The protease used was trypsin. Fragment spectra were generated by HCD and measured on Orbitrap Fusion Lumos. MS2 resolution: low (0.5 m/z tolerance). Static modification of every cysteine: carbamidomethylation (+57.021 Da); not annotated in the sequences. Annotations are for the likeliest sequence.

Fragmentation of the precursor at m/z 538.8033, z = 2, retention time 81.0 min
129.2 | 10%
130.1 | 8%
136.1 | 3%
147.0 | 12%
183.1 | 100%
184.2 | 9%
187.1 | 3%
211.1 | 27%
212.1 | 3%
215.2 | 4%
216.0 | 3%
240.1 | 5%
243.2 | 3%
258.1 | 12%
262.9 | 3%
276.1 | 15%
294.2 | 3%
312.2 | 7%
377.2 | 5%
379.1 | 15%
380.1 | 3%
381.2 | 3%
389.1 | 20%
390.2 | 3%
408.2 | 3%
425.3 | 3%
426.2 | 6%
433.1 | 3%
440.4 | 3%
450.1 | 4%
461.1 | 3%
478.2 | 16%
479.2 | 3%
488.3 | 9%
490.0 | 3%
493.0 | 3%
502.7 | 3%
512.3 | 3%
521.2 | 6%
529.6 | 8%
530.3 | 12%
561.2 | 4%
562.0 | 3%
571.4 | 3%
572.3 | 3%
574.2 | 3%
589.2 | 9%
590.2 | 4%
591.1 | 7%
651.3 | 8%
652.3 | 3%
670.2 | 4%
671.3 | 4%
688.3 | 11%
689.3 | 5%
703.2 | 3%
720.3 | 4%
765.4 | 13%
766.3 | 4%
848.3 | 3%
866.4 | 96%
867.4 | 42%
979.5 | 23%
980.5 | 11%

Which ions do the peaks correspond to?
y1 +K 147.0
y2 +E 276.1
y3 +I 389.1
y4 +V 488.3
y5 +Y 651.3
y6 +N 765.4
y7 +T 866.4
y8 +I 979.5
b2 +PI 211.1
b3 +T 312.2
b4 +N 426.2
b5 +Y 589.2
b6 +V 688.3
y2-H2O 258.1
y7-H2O 848.3
b3-H2O 294.2
b4-H2O 408.2
b5-NH3 572.3
b6-H2O 670.2
b6-NH3 671.3
a2 183.1
p-H2O^2 529.6
immonium Y 136.1
y3 13C 390.2
b5 13C 590.2
y5 13C 652.3
b6 13C 689.3
y6 13C 766.3
y7 13C 867.4
y8 13C 980.5

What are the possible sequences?
PITNYVIEK 99%

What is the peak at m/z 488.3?
The ion y4 gives the peak at m/z 488.3; it corresponds to the last 4 residues (VIEK), charge 1+.

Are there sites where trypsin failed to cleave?
Count: 0.

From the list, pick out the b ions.
b2, b3, b4, b5 and b6.

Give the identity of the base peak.
At m/z 183.1 the ion is a2, which denotes the first 2 residues (PI), charge 1+, minus CO.